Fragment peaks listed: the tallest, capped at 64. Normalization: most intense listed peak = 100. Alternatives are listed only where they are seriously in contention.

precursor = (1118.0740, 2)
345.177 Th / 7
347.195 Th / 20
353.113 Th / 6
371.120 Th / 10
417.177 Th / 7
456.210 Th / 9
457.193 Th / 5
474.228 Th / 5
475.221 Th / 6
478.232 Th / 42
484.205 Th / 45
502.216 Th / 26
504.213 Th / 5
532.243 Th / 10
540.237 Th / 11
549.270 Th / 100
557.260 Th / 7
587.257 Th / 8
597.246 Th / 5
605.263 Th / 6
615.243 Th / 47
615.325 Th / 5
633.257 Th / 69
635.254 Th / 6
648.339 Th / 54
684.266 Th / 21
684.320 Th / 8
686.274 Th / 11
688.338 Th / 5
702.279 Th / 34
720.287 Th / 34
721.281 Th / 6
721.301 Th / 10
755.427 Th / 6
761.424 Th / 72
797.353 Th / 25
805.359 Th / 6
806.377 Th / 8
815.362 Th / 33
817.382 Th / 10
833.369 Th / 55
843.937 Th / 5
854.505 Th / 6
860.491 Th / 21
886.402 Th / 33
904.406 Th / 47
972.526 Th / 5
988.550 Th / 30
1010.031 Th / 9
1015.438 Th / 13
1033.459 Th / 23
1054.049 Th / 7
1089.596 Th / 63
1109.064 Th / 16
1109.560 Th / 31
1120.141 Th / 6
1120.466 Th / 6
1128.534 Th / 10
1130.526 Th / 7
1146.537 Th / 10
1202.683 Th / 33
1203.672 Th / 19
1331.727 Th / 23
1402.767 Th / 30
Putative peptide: ESN(+0.98)GLMSLAELTQVLVAMAEK 0.95
Elemental formula: C95H163N23O34S2
Calculated mass: 2234.1174 Da
Matched intensity: 80%
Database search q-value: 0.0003
Observed mass: 2234.133 Da
Matched peaks: 347.195 = y3, 478.232 = y4, 549.270 = y5, 648.339 = y6, 761.424 = y7, 860.491 = y8, 988.550 = y9, 1089.596 = y10, 1202.683 = y11, 1331.727 = y12, 1402.767 = y13, 1010.031 = y19^2+, 502.216 = b5, 633.257 = b6, 720.287 = b7, 833.369 = b8, 904.406 = b9, 1033.459 = b10, 1146.537 = b11, 532.243 = y5-NH3, 371.120 = b4-H2O, 484.205 = b5-H2O, 615.243 = b6-H2O, 702.279 = b7-H2O, 815.362 = b8-H2O, 886.402 = b9-H2O, 1015.438 = b10-H2O, 1128.534 = b11-H2O, 605.263 = a6, 1109.064 = precursor-H2O^2+, 1109.560 = precursor-NH3^2+

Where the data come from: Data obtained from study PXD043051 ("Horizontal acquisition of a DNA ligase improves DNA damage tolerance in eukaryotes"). In terms of species, the sample is from Adineta vaga. Proteins were digested with trypsin. The mass spectrometer used for acquisition was timsTOF Pro.